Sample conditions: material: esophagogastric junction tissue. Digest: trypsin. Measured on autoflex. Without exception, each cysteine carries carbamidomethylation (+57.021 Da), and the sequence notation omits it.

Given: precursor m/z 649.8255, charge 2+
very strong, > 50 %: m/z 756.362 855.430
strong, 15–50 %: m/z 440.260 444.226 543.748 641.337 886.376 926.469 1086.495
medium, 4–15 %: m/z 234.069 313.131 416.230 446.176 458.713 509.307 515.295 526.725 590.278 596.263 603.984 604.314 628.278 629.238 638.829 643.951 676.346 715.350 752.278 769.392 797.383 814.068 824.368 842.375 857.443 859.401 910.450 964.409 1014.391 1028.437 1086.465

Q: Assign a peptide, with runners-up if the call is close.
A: LVCAVDSNPPAR, probability 99%

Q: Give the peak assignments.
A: y8 = 855.43 | y7 = 756.36 | y9 = 926.47 | y10 = 1086.50 | y4 = 440.26 | y10^2 = 543.75 | b4 = 444.23 | y6 = 641.34 | b8-NH3 = 842.38 | a4 = 416.23 | b8 = 859.40

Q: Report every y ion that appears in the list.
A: y4, y6, y7, y8, y9 and y10.

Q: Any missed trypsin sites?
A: None present.

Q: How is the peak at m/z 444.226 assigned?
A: Ion: b4. m/z: 444.226. Corresponds to the first 4 residues (LVCA), charge 1+.

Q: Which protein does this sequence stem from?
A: Sialic acid-binding Ig-like lectin 7 (SIGLEC7, Q9Y286), residues 274 to 285 (shared; other genes: 1).